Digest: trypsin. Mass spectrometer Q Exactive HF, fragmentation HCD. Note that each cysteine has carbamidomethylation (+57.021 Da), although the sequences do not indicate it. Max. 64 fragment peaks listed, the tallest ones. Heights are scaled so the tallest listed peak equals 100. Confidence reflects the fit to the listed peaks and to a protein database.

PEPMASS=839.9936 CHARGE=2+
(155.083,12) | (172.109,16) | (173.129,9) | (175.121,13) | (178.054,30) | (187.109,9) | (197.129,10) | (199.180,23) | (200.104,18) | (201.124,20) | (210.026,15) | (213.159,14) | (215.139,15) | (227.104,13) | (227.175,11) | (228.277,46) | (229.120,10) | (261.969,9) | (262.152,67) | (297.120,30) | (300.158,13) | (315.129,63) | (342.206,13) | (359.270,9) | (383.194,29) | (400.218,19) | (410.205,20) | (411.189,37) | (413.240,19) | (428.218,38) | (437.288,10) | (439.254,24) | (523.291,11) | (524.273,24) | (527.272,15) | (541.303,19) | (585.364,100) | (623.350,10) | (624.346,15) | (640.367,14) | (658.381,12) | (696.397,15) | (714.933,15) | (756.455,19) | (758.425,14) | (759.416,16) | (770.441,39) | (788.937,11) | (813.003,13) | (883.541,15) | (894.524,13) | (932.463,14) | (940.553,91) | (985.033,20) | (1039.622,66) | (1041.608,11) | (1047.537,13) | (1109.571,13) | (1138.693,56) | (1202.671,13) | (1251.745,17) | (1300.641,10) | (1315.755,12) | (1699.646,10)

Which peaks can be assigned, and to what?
{"359.270": "y3+", "585.364": "y5+", "770.441": "y7+", "883.541": "y8+", "940.553": "y9+", "1039.622": "y10+", "1138.693": "y11+", "200.104": "b2+", "315.129": "b3+", "428.218": "b4+", "541.303": "b5+", "640.367": "b6+", "696.397": "y6-NH3+", "297.120": "b3-H2O+", "410.205": "b4-H2O+", "411.189": "b4-NH3+", "523.291": "b5-H2O+", "524.273": "b5-NH3+", "623.350": "b6-NH3+", "172.109": "a2+", "199.180": "IL-CO internal", "201.124": "DI-CO internal", "213.159": "LV internal", "227.104": "PE internal", "227.175": "IL internal", "229.120": "DI internal", "300.158": "ADI internal", "342.206": "DIL internal", "413.240": "ADIL internal"}

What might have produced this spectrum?
QADILVVGIGQPELVK, 0.99

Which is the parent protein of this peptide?
C-1-tetrahydrofolate synthase, cytoplasmic (LOC112468081, A0A6J1RD58, Temnothorax curvispinosus), residues 68 to 83 (not unique: other genes encoding it, 1).

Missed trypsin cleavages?
Zero.